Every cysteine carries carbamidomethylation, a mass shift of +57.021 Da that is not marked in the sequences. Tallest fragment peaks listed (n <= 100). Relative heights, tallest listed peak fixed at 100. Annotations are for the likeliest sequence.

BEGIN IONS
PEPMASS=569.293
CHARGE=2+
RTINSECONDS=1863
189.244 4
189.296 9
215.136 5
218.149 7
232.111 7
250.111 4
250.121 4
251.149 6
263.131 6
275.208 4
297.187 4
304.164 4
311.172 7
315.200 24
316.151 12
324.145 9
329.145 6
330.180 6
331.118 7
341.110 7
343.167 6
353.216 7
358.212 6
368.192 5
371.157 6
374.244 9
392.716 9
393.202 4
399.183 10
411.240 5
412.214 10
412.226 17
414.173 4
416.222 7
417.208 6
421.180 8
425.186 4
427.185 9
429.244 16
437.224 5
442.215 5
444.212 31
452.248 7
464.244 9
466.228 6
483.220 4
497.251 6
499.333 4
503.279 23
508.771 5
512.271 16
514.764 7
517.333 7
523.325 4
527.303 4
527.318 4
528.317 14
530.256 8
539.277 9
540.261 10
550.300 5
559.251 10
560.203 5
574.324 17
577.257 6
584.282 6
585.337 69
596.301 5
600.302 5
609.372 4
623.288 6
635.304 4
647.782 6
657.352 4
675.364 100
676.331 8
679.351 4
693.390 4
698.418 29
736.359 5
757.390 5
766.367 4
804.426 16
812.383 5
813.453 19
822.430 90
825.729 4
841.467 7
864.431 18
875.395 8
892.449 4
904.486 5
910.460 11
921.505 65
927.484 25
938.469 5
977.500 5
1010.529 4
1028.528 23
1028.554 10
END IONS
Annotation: y3 +QVK (374.244), y4 +E (503.279), y5 +A (574.324), y6 +T (675.364), y7 +F (822.430), y8 +V (921.505), b3 +SEV (316.151), b6 +FTA (635.304), y6-H2O (657.352), y7-H2O (804.426), y8-NH3 (904.486), y8-H2O^2 (452.248), b8-NH3 (875.395), int. AEQ (329.145)
What it could be:
1. SEVFTAEQVK [99%]
Modified residues: none
Formula: C50H80N12O18
Theoretical neutral mass: 1136.5714 Da
Backbone bonds with an ion: 6 of 9
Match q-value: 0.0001
Protein match: Peptidase M1 membrane alanine aminopeptidase domain-containing protein (SAMN05444388_101130, A0A1M5FVS1)
Position in protein: 269-278
Residues whose order the peaks leave open: S1-E2, Q8-K10

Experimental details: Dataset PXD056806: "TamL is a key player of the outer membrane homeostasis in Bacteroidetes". Sample organism: Flavobacterium johnsoniae. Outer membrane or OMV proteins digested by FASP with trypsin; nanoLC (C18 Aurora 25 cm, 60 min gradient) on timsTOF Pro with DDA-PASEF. Conditions of this sample: medium: CYE medium. Enzyme: trypsin. Mass spectrometer used: timsTOF Pro.